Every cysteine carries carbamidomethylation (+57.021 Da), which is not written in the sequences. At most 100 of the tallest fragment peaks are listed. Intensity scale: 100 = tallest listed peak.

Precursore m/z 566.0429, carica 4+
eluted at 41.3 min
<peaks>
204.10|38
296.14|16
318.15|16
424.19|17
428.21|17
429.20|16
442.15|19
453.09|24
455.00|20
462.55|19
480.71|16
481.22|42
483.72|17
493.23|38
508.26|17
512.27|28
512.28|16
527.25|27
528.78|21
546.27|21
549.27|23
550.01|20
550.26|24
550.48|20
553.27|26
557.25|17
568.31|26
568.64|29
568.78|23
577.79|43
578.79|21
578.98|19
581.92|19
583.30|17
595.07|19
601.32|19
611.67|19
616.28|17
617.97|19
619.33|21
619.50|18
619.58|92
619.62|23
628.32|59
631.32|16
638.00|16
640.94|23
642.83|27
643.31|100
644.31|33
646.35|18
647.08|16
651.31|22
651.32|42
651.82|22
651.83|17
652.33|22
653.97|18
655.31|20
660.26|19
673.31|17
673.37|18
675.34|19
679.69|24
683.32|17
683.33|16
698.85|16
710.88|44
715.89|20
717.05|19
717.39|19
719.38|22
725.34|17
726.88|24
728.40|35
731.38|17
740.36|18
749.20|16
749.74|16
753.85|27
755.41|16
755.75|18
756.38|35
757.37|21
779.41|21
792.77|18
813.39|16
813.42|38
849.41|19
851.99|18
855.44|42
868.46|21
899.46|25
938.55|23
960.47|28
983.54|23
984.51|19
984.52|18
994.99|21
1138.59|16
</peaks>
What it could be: {"NGRLAMIGM[Oxidation]FGLEVQSHVTGK": "near certain"}
PTMs: oxidation on M9
Chemical formula: C97H161N29O29S2
Share of listed intensity explained: 29%
Cleavages seen: 10 of 20
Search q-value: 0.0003
Observed mass: 2260.142 Da
Order not fixed by the main ion series: N1-A5, I7-G8, V14-Q15, S16-T19, G20-K21
Explained peaks: {"b6": 643.31, "y6": 628.32, "y11++": 577.79, "y12++": 651.32, "b9++": 481.22, "y8": 855.44, "y2": 204.10, "y9++": 493.23, "b8": 813.42, "a7": 728.40, "y7 or b7": 756.38, "b6 iso1": 644.31, "b9": 960.47, "b5": 512.27, "y14++ or b14++": 753.85, "y10++": 549.27, "y9": 984.51, "b4-NH3": 424.19}

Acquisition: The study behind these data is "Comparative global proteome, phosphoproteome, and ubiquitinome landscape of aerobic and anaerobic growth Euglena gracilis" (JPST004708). The sample was sourced from Euglena gracilis. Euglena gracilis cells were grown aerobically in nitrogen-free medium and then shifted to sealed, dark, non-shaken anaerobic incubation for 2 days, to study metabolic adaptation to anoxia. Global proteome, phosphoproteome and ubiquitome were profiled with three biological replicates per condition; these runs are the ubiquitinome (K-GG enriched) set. Recorded for this sample: strain: NIES-48; material: cells; treatment: aerobic; medium: nitrogen-free modified Cramer-Myers medium pH 3.5; extract: K-epsilon-GG ubiquitin remnant peptide enrichment; method: timsTOF HT, 60 min gradient, DDA. Proteolytic enzyme: trypsin. Fragment tolerance: 0.5 m/z.